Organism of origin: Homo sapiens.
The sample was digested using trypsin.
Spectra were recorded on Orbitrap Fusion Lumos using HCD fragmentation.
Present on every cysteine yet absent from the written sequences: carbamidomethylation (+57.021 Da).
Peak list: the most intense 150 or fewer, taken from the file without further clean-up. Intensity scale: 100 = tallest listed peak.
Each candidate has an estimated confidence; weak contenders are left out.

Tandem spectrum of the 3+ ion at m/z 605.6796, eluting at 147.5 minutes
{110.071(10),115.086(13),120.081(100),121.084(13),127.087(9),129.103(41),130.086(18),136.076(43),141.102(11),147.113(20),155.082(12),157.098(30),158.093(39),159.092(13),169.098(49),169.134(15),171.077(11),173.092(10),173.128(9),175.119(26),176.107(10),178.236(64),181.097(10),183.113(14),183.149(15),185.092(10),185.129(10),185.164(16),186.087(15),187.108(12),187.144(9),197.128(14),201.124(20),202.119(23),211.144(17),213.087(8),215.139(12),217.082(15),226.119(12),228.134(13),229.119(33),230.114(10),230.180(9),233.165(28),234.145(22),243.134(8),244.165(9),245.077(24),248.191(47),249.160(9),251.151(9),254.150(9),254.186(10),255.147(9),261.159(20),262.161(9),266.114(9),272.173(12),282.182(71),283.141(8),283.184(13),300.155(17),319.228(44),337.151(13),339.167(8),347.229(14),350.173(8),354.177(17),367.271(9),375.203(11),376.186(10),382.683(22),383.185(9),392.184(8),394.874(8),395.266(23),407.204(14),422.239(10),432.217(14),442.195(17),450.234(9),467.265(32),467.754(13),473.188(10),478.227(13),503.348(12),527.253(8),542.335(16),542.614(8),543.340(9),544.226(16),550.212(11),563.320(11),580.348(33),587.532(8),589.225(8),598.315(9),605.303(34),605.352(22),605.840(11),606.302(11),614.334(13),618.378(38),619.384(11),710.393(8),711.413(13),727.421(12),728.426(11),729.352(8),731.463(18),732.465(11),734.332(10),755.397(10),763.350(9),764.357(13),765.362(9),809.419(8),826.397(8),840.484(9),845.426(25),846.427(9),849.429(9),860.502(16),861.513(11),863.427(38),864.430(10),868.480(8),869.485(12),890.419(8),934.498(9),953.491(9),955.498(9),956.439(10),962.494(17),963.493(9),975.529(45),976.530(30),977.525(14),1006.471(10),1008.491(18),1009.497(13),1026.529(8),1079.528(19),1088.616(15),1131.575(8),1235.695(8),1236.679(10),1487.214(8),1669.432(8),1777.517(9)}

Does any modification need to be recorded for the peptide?
Yes. Modification(s): a SILAC label on K17.

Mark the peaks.
120.081 = immonium F | 121.084 = immonium F isotope | 158.093 = a2 | 186.087 = b2 | 230.180 = y2-H2O | 248.191 = y2 | 255.147 = a3 | 266.114 = b3-NH3 | 282.182 = int. PAI | 283.141 = b3 | 283.184 = int. PAI isotope | 300.155 = int. LDA | 319.228 = y3 | 337.151 = b4-NH3 | 354.177 = b4 | 376.186 = int. FID | 395.266 = int. PAII | 422.239 = y8-NH3²⁺ | 450.234 = b5-NH3 | 467.265 = b5 | 473.188 = int. DELD | 503.348 = y5 | 542.335 = int. PAIIF | 543.340 = int. PAIIF isotope | 563.320 = b6-NH3 | 580.348 = b6 | 618.378 = y6 | 619.384 = y6 isotope | 710.393 = b7-NH3 | 727.421 = b7 | 728.426 = b7 isotope | 731.463 = y7 | 732.465 = y7 isotope | 860.502 = y8 | 861.513 = y8 isotope | 975.529 = y9 | 976.530 = y9 isotope | 977.525 = y9 2nd isotope | 1088.616 = y10 | 1235.695 = y11

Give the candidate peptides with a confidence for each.
NAPAIIFIDELDAIAPK[Label:2H(4)]
Estimated confidence: 0.99

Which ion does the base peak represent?
Ion immonium F is the peak at m/z 120.081: the immonium ion of phenylalanine.